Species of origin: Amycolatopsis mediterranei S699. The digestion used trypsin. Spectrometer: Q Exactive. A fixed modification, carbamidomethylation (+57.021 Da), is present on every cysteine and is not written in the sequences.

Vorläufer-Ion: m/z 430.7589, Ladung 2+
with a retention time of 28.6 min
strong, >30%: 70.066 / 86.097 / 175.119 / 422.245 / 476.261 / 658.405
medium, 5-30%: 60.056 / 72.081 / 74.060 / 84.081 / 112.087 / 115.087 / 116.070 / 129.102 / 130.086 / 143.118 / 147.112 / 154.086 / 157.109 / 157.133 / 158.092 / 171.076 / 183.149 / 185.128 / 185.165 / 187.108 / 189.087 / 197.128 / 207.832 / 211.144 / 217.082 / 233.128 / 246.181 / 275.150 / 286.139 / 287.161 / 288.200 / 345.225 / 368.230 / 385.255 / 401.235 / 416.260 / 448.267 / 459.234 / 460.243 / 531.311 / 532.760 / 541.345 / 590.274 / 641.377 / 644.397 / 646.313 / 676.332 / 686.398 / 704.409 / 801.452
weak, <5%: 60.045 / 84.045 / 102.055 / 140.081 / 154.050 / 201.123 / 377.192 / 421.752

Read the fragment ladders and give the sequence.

Charge 2+ and m/z 430.7589 put the neutral mass of the precursor at 859.503 Da.

y ions read from the C-terminal end; the starting point is water plus a proton (19.018):
y1 175.119: +156.101 = R
y2 288.200: +113.081 = L/I
y3 385.255: +97.055 = P
y ion 541.345: +156.090 = a gap that may be R, or G + V (this step gives no order)
y ion 704.409: +163.064 = Y
Delta (MH+ - last y): 156.10 = R

b series, N-terminal end first, starting from the mass of a proton (1.007):
b ion 377.192: +376.185 = an open gap
b ion 476.261: +99.069 = V
b ion 686.398: +210.137 = a gap that may be L/I + P (this step gives no order)
Mass difference, last b ion to MH+ minus H2O: 156.10 = R

From b 377.192, y 541.345 and the neutral mass: 57.02 = G

The matching sequence is RYGVPIR, which has a calculated mass of 859.503 Da. The mass differences alone cannot distinguish L from I.

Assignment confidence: 0.99
Peaks accounted for: 175.119 [y1 +R], 288.200 [y2 +I], 385.255 [y3 +P], 541.345 [y5 +GV], 704.409 [y6 +Y], 377.192 [b3 +RYG], 476.261 [b4 +V], 287.161 [b5^2 +P], 686.398 [b6 +I], 157.109 [y1-18], 158.092 [y1-17], 368.230 [y3-17], 459.234 [b4-17], 448.267 [a4], 658.405 [a6], 421.752 [precursor-18^2], 422.245 [precursor-17^2], 183.149 [internal-PI-28], 197.128 [internal-VP], 211.144 [internal-PI], 70.066 [P immonium], 72.081 [V immonium], 86.097 [L/I immonium], 112.087 [R-17 immonium]